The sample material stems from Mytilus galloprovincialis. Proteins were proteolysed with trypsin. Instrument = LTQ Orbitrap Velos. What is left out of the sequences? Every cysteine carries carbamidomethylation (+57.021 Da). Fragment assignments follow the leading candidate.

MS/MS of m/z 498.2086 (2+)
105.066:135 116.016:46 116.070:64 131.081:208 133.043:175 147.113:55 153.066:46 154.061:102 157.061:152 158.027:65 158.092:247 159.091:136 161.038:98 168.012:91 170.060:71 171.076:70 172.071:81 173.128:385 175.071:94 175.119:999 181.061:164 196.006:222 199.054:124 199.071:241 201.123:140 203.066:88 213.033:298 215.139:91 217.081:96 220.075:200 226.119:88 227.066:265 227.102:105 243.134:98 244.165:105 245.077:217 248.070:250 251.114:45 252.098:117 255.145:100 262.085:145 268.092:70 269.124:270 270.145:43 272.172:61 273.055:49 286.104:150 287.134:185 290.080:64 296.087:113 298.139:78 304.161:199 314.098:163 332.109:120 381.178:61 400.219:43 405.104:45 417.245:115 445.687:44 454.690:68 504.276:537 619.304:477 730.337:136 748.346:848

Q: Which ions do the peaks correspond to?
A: {"175.119": "y1 +R", "304.161": "y2 +E", "417.245": "y3 +L", "504.276": "y4 +S", "619.304": "y5 +D", "748.346": "y6 +E", "454.690": "y7++ +C", "248.070": "b2 +SC", "158.092": "y1-NH3", "287.134": "y2-NH3", "400.219": "y3-NH3", "730.337": "y6-H2O", "445.687": "y7-H2O++", "220.075": "a2", "173.128": "internal-SL-CO", "175.071": "internal-DS-CO", "201.123": "internal-SL", "203.066": "internal-DS", "215.139": "internal-LE-CO", "217.081": "internal-ED-CO", "227.066": "internal-ED-H2O", "243.134": "internal-LE", "245.077": "internal-ED", "262.085": "internal-CE-CO", "290.080": "internal-CE", "314.098": "internal-EDS-H2O", "332.109": "internal-EDS", "405.104": "internal-CED", "133.043": "immonium C(cam)"}

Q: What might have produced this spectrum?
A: {"SCEDSLER": 0.99}

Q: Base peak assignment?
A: For m/z 175.119, the assignment is y1: the last residue (R), charge 1+.

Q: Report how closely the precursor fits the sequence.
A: That is an error of +0.1 ppm, since the calculated m/z is 498.2086.

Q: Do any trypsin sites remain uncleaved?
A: Missed sites: 0.

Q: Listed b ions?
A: b2.